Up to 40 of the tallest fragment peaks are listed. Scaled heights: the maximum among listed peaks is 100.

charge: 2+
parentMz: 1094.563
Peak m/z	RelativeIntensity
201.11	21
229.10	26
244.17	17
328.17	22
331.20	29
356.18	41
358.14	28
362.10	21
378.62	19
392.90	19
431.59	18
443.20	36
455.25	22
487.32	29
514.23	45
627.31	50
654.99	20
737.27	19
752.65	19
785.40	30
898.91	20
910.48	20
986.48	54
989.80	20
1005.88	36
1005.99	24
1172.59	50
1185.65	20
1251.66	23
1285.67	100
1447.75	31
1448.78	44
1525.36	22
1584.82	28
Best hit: YIPMVDAILSVSNPDEISPK
Probability correct: 90%
Alternative assignments: none
Formula: C98H158N22O32S | Theoretical neutral mass: 2187.1133 Da | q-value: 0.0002 | Observed mass: 2187.111 Da
Peak assignments: y2 244.17; y3 331.20; y7 785.40; y9 986.48; y11 1172.59; y12 1285.67; y15 1584.82; PMV internal 328.17; PMVD internal 443.20; PMVDA internal 514.23; PMVDAI internal 627.31

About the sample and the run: Sample from Saccharomyces cerevisiae. Experimental condition: material: affinity pull-down eluate. Protein digestion was performed with trypsin. Spectra from Orbitrap Fusion Lumos. The peak lists were processed by MaxQuant, which moves fragments of known charge to their 1+ m/z.